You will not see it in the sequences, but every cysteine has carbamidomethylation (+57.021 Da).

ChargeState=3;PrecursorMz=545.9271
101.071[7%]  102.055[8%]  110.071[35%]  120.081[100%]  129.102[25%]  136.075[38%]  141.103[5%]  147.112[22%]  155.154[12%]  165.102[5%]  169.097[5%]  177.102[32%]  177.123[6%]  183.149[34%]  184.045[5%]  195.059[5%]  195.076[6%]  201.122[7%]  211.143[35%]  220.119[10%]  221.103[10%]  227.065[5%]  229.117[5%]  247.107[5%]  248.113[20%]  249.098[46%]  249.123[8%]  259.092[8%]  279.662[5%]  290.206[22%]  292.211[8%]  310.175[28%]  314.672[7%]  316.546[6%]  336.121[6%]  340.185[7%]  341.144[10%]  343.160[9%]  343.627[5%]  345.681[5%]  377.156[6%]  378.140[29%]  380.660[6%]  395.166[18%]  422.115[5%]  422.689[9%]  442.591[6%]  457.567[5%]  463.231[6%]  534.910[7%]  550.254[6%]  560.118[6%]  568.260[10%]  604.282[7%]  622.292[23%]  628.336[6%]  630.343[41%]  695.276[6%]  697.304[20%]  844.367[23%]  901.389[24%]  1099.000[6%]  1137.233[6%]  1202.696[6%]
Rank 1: QHEINLGFEEEYK
Confidence in the match: 0.99
Not ruled out: nothing close
Modified residues: none | Molecular formula: C73H106N18O25 | Precursor error: +1.1 ppm | Explained intensity: 56% | Bonds covered: 8 of 12 | Protein's organism: Brugia malayi | Neutral mass: 1634.759 Da | Order not shown by the fragments: Q1-E3, I4-N5
Labelled peaks:
101.071	a1+
102.055	E immonium
110.071	H immonium
120.081	F immonium
129.102	y1-H2O+
136.075	Y immonium
147.112	y1+
248.113	b2-H2O+
249.098	b2-NH3+
259.092	internal EE
310.175	y2+
377.156	b3-H2O+
378.140	b3-NH3+
395.166	b3+
422.689	y6++
550.254	y4-H2O+
568.260	y4+
604.282	b5-H2O+
622.292	b5+
697.304	y5+
844.367	y6+
901.389	y7+

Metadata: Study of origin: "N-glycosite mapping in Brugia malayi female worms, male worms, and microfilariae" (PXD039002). Sample origin: Brugia malayi. The sample: material: whole worms; time: adult female; treatment: PNGase F deglycosylation in 18O water; extract: total tryptic peptides (no enrichment). Protease: trypsin. MS/MS on Q Exactive, fragmentation by HCD.